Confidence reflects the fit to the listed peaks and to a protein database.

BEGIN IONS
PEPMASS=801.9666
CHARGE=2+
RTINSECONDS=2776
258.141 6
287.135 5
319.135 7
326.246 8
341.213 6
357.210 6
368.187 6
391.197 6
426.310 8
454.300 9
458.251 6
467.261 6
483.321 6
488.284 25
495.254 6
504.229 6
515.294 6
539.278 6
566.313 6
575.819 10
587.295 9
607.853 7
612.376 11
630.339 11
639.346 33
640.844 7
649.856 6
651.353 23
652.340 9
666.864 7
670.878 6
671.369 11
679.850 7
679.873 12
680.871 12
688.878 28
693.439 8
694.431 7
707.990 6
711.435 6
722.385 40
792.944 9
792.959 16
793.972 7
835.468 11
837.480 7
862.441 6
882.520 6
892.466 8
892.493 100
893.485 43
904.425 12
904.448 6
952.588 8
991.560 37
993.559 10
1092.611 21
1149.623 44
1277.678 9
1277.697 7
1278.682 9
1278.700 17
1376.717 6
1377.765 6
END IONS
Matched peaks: [(488.284, "y4"), (651.353, "y5"), (722.385, "y6"), (835.468, "y7"), (892.493, "y8"), (991.560, "y9"), (1092.611, "y10"), (1149.623, "y11"), (1277.678, "y12"), (639.346, "y12^2"), (688.878, "y13^2"), (326.246, "b3"), (454.300, "b4"), (612.376, "b6"), (711.435, "b7"), (952.588, "b10"), (357.210, "y3-17"), (566.313, "y11-18^2"), (630.339, "y12-18^2"), (679.873, "y13-18^2"), (693.439, "b7-18"), (426.310, "a4"), (792.959, "parent-18^2"), (287.135, "int. QGT"), (1278.682, "y12 M+1")]
First choice: LIVQGTVGLAYNNIK
Reliability: almost certain
Runners-up: none close
Modifications: none
Molecular formula: C73H123N19O21
Precursor mass error: +2.8 ppm
Share of listed intensity explained: 61%
Backbone bonds with an ion: 10 of 14
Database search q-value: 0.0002
Protein: 30S ribosomal protein S7 (NEF87_001569, A0ABY6HS41)
Neutral mass: 1601.919 Da

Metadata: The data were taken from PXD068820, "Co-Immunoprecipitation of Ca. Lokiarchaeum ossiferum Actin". Sample origin: Candidatus Lokiarchaeum ossiferum. Proteins were subjected to digestion with trypsin. Which instrument? timsTOF HT.